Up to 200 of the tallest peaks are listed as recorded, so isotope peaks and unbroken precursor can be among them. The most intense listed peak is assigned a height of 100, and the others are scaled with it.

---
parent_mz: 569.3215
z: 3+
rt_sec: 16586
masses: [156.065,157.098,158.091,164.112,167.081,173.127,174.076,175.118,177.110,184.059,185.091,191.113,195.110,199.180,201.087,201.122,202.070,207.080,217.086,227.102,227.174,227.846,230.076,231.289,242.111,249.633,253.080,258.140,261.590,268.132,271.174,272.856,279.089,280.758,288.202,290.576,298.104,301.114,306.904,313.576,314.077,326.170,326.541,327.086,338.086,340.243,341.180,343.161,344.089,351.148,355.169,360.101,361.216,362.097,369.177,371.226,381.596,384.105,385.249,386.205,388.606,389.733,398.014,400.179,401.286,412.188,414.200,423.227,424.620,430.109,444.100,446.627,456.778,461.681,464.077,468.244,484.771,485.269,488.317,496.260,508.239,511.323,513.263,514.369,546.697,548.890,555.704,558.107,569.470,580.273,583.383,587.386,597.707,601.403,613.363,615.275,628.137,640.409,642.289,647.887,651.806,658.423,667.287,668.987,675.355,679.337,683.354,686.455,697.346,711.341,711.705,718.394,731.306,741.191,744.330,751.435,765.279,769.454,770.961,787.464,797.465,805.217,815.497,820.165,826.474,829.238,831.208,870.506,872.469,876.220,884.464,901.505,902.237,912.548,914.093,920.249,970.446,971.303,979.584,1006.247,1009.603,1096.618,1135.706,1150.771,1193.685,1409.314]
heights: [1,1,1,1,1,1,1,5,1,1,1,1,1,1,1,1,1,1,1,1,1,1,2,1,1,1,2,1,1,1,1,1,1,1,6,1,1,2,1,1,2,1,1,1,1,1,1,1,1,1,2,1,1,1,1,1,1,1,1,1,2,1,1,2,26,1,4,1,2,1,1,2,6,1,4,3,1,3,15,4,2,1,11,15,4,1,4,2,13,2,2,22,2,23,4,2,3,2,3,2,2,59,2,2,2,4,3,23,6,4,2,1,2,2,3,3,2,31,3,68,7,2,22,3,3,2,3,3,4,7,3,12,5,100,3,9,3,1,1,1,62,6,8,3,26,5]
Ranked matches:
1. VADNLPSPPEVVSLLR: 99%
Chemical formula: C76H128N20O24
Mass error: +1.0 ppm
Backbone bonds with an ion: 11 of 15
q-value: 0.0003
Order not fixed by the main ion series: V1-N4, P6-S7
Explained peaks:
912.55	y8
1009.60	y9
401.29	y3
1193.69	y11
686.46	y6
815.50	y7
587.39	y5
488.32	y4
513.26	b5
288.20	y2
456.78	y8²⁺
697.35	b7
175.12	y1
679.34	b7-H2O
414.20	internal ADNL
485.27	a5
508.24	internal PSPPE
301.11	internal ADN
400.18	b4
230.08	internal DN
326.17	internal PEV
271.17	y2-NH3
227.10	internal PE
227.17	internal LL
157.10	internal PS-CO
268.13	b3-H2O
195.11	internal PP
199.18	internal LL-CO
343.16	internal DNL
201.12	internal SL
173.13	internal SL-CO
167.08	internal PS-H2O
258.14	a3
185.09	internal PS
158.09	y1-NH3

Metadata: The analysed material came from Physcomitrium patens. Digestion was done with trypsin. The experiment used LTQ Orbitrap Velos as its mass spectrometer.